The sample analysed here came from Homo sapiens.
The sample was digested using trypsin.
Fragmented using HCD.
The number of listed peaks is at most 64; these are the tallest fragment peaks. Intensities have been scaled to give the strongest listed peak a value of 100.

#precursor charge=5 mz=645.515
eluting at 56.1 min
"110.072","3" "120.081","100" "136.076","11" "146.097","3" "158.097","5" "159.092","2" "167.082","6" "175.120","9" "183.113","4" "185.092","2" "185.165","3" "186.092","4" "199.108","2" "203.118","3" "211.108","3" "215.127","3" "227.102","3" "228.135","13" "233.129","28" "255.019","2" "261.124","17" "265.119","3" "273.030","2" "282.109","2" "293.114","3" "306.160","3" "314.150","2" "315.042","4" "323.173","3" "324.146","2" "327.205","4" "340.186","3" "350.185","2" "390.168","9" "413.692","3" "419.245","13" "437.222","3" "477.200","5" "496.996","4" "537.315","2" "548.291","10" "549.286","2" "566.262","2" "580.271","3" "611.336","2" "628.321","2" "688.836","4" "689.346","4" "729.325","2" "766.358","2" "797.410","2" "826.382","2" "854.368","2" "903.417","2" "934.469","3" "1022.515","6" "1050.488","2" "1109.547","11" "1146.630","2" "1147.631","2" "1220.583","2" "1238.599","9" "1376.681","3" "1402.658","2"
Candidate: LNVFHWHLVDDPSFPYESFTFPELMR (fairly confident)
Mods: none; Elemental formula: C154H211N35O40S; Calculated mass: 3222.5273 Da; Matched intensity: 80%; Cleavages seen: 12 of 25; Protein match: Beta-hexosaminidase subunit alpha (HEXA, P06865); Species: Homo sapiens; Neutral mass: 3222.539 Da; Order not fixed by the main ion series: L1-N2, F4-H5, L8-V9, P12-F21
Fragment ions: [(110.072, "imm(H)"), (120.081, "imm(F)"), (136.076, "imm(Y)"), (159.092, "imm(W)"), (167.082, "int PS-H2O"), (175.120, "y1"), (185.092, "int PS"), (199.108, "int PE-CO"), (211.108, "b2-NH3"), (227.102, "int PE"), (228.135, "b2"), (233.129, "int PY-CO"), (261.124, "int PY"), (265.119, "int YE-CO"), (293.114, "int YE"), (306.160, "y2"), (323.173, "y5(2+)"), (324.146, "int HW"), (327.205, "b3"), (340.186, "int PEL"), (390.168, "int PYE"), (419.245, "y3"), (477.200, "int PYES"), (548.291, "y4"), (611.336, "b5"), (628.321, "y5-NH3"), (688.836, "b11(2+)"), (797.410, "b6"), (934.469, "b7"), (1022.515, "y8-H2O"), (1109.547, "y9-H2O"), (1146.630, "b9"), (1147.631, "b9 isotope"), (1238.599, "y10-H2O"), (1376.681, "b11"), (1402.658, "y11-NH3")]